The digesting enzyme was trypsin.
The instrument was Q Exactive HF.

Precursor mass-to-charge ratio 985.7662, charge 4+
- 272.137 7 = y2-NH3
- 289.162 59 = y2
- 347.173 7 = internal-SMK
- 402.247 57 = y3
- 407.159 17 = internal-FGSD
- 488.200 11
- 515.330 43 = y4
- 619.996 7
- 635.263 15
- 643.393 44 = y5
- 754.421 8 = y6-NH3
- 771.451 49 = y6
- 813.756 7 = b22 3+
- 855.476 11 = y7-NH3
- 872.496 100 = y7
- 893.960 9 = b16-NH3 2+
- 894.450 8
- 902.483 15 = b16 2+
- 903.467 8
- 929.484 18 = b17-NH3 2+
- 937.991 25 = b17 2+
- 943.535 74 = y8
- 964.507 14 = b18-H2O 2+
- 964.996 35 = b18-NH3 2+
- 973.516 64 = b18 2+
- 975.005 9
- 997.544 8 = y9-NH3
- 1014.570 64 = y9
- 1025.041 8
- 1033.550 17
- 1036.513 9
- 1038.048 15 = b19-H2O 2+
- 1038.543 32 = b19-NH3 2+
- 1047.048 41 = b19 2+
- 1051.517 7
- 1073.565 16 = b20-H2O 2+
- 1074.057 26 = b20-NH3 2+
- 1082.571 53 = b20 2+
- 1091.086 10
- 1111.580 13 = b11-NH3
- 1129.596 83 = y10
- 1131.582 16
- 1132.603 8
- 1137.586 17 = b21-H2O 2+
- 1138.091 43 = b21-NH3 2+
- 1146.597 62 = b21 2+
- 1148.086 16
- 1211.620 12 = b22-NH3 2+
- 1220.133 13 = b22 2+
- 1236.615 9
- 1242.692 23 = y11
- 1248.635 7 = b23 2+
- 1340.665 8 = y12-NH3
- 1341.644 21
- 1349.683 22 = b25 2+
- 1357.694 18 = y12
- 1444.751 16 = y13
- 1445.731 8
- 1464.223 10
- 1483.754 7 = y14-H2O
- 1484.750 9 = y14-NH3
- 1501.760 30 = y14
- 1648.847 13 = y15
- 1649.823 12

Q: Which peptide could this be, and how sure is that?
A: QVAGSMKLELAQYREVAAFAQFGSDLDAATQQLLNR
Assignment confidence: 0.99